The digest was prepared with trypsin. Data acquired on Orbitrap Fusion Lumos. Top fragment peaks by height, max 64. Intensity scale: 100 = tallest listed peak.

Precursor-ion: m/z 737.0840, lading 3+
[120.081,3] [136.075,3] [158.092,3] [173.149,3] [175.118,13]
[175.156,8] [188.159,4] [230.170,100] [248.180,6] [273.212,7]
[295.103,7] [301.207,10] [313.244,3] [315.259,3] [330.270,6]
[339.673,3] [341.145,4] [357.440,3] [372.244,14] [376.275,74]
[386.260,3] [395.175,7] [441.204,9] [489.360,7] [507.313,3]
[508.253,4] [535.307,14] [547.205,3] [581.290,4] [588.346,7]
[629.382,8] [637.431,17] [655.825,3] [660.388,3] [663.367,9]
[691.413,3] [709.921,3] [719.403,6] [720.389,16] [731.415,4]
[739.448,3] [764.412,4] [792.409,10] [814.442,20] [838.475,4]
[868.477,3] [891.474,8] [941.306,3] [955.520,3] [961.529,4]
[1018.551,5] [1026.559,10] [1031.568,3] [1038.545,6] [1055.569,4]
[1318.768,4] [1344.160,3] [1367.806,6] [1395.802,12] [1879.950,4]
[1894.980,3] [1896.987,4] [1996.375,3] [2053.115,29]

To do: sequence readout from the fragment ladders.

Since the precursor at m/z 737.0840 has charge 3+, its neutral mass is 2208.230 Da.

From the C-terminus, the y series, with water plus one proton (19.018) as its origin:
y1 175.118: +156.100 = R
y(n) 588.346: +413.228 = a gap that this step does not resolve
y(n) 814.442: +226.096 = possibly E + P
y(n) 1318.768: +504.326 = possibly F + K(+229.16)
Going from the last y ion to the whole peptide (MH+): 890.47 = a gap that this step does not resolve

b series from the N-terminal end, starting value H+ (1.007):
b1 301.207: +300.200 = A with the terminal +229.16
b2 372.244: +71.037 = A
b3 535.307: +163.063 = Y
b4 663.367: +128.060 = Q
b5 792.409: +129.042 = E
b6 891.474: +99.065 = V
b7 1038.545: +147.071 = F
b8 1395.802: +357.257 = K(+229.16)

The steps fix [+229.1629]-AAYQEVFK[+229.1629][226.096 Da][413.228 Da]R, where a mass stands for residues that they leave open.

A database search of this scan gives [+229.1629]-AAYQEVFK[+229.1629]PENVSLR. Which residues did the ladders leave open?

- PE: calculated 226.095, observed 226.096
- NVSL: calculated 413.227, observed 413.228
The whole peptide comes to 2208.231 Da, against 2208.230 measured.

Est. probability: 99%
Peak identities:
* 120.081 = imm F
* 136.075 = imm Y
* 158.092 = y1-17
* 175.118 = y1
* 230.170 = tag ion
* 273.212 = a1
* 301.207 = b1
* 341.145 = PEN internal
* 372.244 = b2
* 507.313 = a3
* 535.307 = b3
* 588.346 = y5
* 663.367 = b4
* 731.415 = prec-17^3+
* 764.412 = a5
* 792.409 = b5
* 814.442 = y7
* 868.477 = b11^2+
* 891.474 = b6
* 961.529 = b13^2+
* 1038.545 = b7
* 1318.768 = y9
* 1367.806 = a8
* 1395.802 = b8